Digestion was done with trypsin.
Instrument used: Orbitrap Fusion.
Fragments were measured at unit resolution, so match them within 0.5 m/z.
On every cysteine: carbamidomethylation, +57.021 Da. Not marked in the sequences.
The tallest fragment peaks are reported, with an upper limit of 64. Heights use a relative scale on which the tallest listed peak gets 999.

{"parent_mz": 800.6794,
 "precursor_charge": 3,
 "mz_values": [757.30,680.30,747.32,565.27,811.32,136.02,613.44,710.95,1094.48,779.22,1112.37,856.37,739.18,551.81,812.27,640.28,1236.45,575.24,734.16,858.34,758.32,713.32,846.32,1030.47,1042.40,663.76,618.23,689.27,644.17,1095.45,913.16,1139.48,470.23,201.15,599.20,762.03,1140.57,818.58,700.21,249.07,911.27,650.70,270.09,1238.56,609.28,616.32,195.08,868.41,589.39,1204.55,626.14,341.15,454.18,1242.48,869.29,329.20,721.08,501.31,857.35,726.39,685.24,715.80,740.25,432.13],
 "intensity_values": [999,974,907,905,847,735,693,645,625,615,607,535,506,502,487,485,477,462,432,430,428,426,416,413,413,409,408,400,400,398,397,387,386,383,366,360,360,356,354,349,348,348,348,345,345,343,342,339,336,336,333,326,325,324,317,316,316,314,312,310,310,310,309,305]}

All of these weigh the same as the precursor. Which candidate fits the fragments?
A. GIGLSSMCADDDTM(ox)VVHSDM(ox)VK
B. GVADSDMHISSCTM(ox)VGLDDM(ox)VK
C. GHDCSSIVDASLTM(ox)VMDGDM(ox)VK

GHDCSSIVDASLTM(ox)VMDGDM(ox)VK, option C.

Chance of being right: 95%
Peaks accounted for: y5 (565.27), y6 (680.30), y7 (811.32), y13²⁺ (715.80), b2 (195.08), b4 (470.23), b6 (644.17), b7 (757.30), b8 (856.37), b10 (1042.40), b12 (1242.48), b7 M+1 (758.32), y7 M+1 (812.27), b8 M+1 (857.35)